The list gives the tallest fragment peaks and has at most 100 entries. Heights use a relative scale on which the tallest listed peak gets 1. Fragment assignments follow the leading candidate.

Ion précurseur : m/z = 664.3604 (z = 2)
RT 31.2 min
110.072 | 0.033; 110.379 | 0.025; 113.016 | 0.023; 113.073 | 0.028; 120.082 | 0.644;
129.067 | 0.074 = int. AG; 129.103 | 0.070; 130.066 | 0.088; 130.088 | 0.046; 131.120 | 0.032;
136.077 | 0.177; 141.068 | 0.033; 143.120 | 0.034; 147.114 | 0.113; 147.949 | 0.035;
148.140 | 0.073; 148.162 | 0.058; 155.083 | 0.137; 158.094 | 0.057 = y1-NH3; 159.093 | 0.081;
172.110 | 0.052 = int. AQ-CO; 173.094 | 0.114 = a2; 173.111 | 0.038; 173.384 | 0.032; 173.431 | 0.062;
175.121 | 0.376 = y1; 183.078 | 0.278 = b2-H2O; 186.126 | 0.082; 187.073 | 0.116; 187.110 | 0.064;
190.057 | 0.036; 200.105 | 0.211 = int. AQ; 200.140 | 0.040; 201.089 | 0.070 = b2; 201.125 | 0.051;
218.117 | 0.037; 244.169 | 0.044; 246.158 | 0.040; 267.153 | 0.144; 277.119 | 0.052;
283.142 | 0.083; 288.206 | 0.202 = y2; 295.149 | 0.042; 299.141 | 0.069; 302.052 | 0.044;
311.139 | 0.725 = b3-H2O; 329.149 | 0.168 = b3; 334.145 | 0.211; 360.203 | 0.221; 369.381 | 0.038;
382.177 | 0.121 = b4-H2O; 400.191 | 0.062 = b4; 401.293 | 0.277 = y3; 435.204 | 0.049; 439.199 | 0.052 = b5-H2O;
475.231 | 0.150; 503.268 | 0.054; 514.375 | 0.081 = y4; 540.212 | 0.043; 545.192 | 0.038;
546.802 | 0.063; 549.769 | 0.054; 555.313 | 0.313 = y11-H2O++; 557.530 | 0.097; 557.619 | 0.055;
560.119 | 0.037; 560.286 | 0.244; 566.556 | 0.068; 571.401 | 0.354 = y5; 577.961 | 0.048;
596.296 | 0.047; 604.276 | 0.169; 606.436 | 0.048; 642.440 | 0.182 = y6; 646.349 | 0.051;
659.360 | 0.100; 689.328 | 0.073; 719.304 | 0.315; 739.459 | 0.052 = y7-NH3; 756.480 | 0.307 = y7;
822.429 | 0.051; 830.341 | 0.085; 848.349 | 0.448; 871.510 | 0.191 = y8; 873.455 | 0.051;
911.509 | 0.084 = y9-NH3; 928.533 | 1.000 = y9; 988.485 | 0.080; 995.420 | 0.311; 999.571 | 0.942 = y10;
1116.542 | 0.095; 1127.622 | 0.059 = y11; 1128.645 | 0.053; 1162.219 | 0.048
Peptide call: EAQAGDNAGLLLR
Confidence: high, 99%
Modifications: none
Elemental formula: C55H94N18O20
Calculated mass: 1326.6892 Da
Precursor mass error: +12.8 ppm
Cleavages seen: 11 of 12
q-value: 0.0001
Order taken from the database: E1-A2
Probably mixed in: NVQDAIADAEQR, charge 2, m/z 665.33; its peaks: 689.33 is y6; 873.46 is y8; 988.49 is y9; 1116.54 is y10

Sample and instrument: The sample was digested using trypsin. Spectra were recorded on Orbitrap Fusion using HCD fragmentation.